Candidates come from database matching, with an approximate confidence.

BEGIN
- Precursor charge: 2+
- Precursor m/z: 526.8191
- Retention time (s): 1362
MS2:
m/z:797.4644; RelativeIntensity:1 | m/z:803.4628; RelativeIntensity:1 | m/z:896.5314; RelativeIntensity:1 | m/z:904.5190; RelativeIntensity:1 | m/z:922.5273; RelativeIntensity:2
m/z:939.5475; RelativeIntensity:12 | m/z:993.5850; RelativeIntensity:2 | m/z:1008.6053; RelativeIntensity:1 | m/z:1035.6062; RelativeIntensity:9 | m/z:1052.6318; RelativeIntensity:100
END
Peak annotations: 797.4644 -> y(7) | 896.5314 -> y(8) +V | 803.4628 -> b(7)-NH3 | 904.5190 -> b(8)-NH3 | 1052.6318 -> precursor
Candidate: RVHLRSATL
Chance of being right: 90%
Lower-ranked matches: nothing close
Modifications: none; Matched intensity: 80%; Protein: Ribonuclease H2 subunit C (RNASEH2C, Q8TDP1); Species: Homo sapiens; Observed mass: 1051.624 Da

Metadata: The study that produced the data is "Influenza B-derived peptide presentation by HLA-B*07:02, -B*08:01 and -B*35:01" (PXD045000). The biological source of the sample is Homo sapiens. Sample conditions: strain: C1R.B*07:02; material: B-lymphoblastoid cells; genotype: transfected with HLA-B*07:02; treatment: uninfected; extract: HLA class I peptides immunopurified with W6/32 antibody; fraction: pool 3. Enzyme field: none; sample not digested. Measurements were performed with Q Exactive as the instrument.